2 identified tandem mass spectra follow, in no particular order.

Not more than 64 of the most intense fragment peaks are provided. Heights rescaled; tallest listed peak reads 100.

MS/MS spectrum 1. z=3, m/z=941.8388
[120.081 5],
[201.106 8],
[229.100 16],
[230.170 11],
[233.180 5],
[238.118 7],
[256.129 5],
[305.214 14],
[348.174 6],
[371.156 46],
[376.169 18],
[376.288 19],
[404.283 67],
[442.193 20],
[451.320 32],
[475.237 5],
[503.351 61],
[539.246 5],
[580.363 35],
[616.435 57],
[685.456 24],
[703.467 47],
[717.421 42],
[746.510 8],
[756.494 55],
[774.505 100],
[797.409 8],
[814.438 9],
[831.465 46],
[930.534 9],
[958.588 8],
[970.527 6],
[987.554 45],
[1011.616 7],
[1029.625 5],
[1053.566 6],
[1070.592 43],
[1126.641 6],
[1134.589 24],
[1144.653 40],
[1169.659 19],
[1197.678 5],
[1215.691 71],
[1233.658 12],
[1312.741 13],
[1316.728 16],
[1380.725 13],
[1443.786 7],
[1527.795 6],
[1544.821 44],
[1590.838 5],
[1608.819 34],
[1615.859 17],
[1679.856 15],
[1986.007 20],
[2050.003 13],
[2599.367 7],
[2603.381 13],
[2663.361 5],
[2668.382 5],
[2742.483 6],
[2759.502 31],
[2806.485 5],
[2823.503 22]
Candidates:
#1 (+304.21)-VVISAPSADAPMFVM(+15.99)GVNHEK(+304.21)	99%
Chemical formula: C113[13C]14H205N27[15N]4O36S2 | Theoretical neutral mass: 2822.4956 Da | Error: -0.4 ppm | Protein's organism: Python bivittatus | Neutral mass: 2822.495 Da
Fragment ions:
y_1 +K(+304.21) 451.320
y_2 +E 580.363
y_3 +H 717.421
y_4 +N 831.465
y_5 +V 930.534
y_6 +G 987.554
y_7 +M(+15.99) 1134.589
y_8 +V 1233.658
y_9 +F 1380.725
y_11 +PM 1608.819
y_12 +A 1679.856
y_16 2050.003
b_1 +(+304.21)-V 404.283
b_2 +V 503.351
b_3 +I 616.435
b_4 +S 703.467
b_5 +A 774.505
b_7 +PS 958.588
b_8 +A 1029.625
b_9 +D 1144.653
b_10 +A 1215.691
b_11 +P 1312.741
b_12 +M 1443.786
b_13 +F 1590.838
y_4-NH3 814.438
y_6-NH3 970.527
y_7-CH4SO 1070.592
y_8-CH4SO 1169.659
y_9-CH4SO 1316.728
y_11-CH4SO 1544.821
y_12-CH4SO 1615.859
y_16-CH4SO 1986.007
b_4-H2O 685.456
b_5-H2O 756.494
b_8-H2O 1011.616
b_9-H2O 1126.641
b_10-H2O 1197.678
a_1 376.288
a_5 746.510
precursor 2823.503
PM-CO internal 201.106
PM internal 229.100
SAP-H2O internal 238.118
SAP internal 256.129
PSAD internal 371.156
PMF internal 376.169
PSADA internal 442.193
PMFV internal 475.237
PSADAP internal 539.246
imm(F) 120.081
tag ion 305.214

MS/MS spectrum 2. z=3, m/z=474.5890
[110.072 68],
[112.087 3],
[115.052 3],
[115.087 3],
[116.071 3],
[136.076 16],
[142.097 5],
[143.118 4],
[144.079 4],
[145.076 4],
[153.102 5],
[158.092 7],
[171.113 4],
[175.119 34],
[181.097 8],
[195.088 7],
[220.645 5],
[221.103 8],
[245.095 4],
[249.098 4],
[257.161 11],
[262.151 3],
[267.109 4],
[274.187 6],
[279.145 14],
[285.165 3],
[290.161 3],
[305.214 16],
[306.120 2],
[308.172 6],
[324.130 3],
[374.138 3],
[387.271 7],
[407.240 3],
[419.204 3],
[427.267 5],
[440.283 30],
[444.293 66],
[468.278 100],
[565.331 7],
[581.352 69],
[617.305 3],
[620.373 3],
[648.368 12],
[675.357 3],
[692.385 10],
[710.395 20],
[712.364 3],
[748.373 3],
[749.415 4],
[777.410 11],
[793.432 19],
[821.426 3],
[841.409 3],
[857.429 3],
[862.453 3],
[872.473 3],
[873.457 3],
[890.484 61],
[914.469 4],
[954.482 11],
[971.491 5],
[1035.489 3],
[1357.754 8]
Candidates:
#1 (+304.21)-YPM(+15.99)EHGIVR	99%
Chemical formula: C57[13C]7H101N15[15N]2O17S | Theoretical neutral mass: 1420.7458 Da | Error: -0.4 ppm | Protein's organism: Python bivittatus | Neutral mass: 1420.745 Da
Fragment ions:
y_1 +R 175.119
y_2 +V 274.187
y_3 +I 387.271
y_4 +G 444.293
y_5 +H 581.352
y_6 +E 710.395
y_7 +M(+15.99) 857.429
y_8 +P 954.482
b_1 +(+304.21)-Y 468.278
b_2 +P 565.331
b_3 +M(+15.99) 712.364
b_4 +E 841.409
b_6 +HG 1035.489
y_1-NH3 158.092
y_2-NH3 257.161
y_4-NH3 427.267
y_6-H2O 692.385
y_7-CH4SO 793.432
y_8-CH4SO 890.484
b_3-CH4SO 648.368
b_4-CH4SO 777.410
b_5-CH4SO 914.469
b_6-CH4SO 971.491
a_1 440.283
GI-CO internal 143.118
GI internal 171.113
HG internal 195.088
PM(+15.99) internal 245.095
EH-H2O internal 249.098
EH internal 267.109
EHG-H2O internal 306.120
HGI internal 308.172
EHG internal 324.130
PM(+15.99)E internal 374.138
HGIV internal 407.240
imm(H) 110.072
imm(R-NH3) 112.087
imm(Y) 136.076
tag ion 305.214

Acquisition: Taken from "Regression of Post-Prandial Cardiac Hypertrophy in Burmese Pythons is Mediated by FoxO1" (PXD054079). Source organism: Python bivittatus. Digestion enzyme: trypsin. Run on Q Exactive HF-X. Charge deconvolution was applied to those fragments whose charge was readable.